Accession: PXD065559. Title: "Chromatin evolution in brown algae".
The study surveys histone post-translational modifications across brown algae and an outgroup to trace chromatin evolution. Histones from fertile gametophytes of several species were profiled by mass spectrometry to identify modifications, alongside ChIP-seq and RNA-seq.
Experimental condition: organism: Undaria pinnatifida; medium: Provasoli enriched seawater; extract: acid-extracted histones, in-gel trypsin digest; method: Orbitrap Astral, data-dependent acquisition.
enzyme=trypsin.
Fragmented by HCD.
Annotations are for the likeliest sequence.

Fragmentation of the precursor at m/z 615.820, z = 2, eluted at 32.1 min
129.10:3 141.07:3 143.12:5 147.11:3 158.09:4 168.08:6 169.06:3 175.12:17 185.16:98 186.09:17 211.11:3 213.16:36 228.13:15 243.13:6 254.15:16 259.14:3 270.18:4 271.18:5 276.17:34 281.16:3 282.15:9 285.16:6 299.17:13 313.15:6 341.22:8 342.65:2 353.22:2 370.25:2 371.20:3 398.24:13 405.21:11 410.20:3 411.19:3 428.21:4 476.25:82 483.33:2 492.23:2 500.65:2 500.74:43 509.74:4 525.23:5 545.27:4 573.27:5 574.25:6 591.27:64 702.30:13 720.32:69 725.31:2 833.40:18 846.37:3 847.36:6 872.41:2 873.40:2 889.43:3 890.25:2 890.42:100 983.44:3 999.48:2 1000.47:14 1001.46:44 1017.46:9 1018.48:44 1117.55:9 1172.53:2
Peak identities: 175.12 -> y1+, 276.17 -> y2+, 405.21 -> y3+, 476.25 -> y4+, 591.27 -> y5+, 720.32 -> y6+, 833.40 -> y7+, 890.42 -> y8+, 1018.48 -> y9+, 509.74 -> y9++, 1117.55 -> y10+, 213.16 -> b2+, 341.22 -> b3+, 398.24 -> b4+, 158.09 -> y1-NH3+, 259.14 -> y2-NH3+, 573.27 -> y5-H2O+, 574.25 -> y5-NH3+, 702.30 -> y6-H2O+, 872.41 -> y8-H2O+, 873.40 -> y8-NH3+, 1000.47 -> y9-H2O+, 1001.46 -> y9-NH3+, 500.74 -> y9-H2O++, 185.16 -> a2+, 370.25 -> a4+, 186.09 -> int. QG, 228.13 -> int. VQ, 243.13 -> int. IE, 285.16 -> int. VQG, 299.17 -> int. QGI, 428.21 -> int. QGIE
Likeliest peptide: IVQGIEN(+0.98)AETR - 99%
PTMs: deamidation on N7 | Calculated mass: 1229.6252 Da | Cleavages seen: 10 of 10 | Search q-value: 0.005 | Source protein: ATP synthase CF0 subunit B (atpF, A0A6B7IIW8) | Neutral mass: 1229.625 Da | Order not shown by the fragments: none